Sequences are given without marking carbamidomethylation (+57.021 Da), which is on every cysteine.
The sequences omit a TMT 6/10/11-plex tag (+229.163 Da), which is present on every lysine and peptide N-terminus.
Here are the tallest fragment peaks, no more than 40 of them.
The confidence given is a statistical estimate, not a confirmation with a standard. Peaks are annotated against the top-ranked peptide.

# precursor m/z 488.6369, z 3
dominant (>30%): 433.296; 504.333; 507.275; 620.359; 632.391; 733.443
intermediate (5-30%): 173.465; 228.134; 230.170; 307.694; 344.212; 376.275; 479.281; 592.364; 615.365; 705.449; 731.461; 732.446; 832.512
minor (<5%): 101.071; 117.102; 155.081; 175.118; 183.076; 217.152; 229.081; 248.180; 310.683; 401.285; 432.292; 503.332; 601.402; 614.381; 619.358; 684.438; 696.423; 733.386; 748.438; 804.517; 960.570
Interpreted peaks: 376.275 is y_1 +K | 433.296 is y_2 +G | 217.152 is y_2++ | 504.333 is y_3 +A | 632.391 is y_4 +Q | 731.461 is y_5 +V | 344.212 is b_1 +N | 507.275 is b_2 +Y | 620.359 is b_3 +L | 733.443 is b_4 +L | 832.512 is b_5 +V | 960.570 is b_6 +Q | 614.381 is y_4-H2O | 615.365 is y_4-NH3 | 479.281 is a_2 | 592.364 is a_3 | 705.449 is a_4 | 804.517 is a_5 | 732.446 is precursor++ | 228.134 is VQ internal | 101.071 is imm(Q) | 230.170 is cleaved tag
Assignment: NYLLVQAGK
Assignment confidence: 0.99
Modified residues: only the fixed ones | Chemical formula: C62[13C]8H116N14[15N]2O17 | Precursor mass error: -1.7 ppm | Intensity explained: 89% | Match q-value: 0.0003 | From protein: Isopenicillin N synthase-like Fe(2+) 2OG dioxygenase domain-containing protein (CTHT_0021570, G0S3K4) | Protein positions: 266-274 | Observed mass: 1462.889 Da

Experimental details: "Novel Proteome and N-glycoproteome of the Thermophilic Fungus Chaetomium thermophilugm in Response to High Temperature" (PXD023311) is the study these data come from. The sample originates from Thermochaetoides thermophila. Recorded for this sample: strain: CGMCC 3.17990; material: mycelium; medium: CCM medium; time: 3 days growth; temperature: 30, 50 and 55 °C mixed in one TMT set; fraction: 7. The protease here was trypsin. MS instrument: Q Exactive Plus | fragmentation: HCD.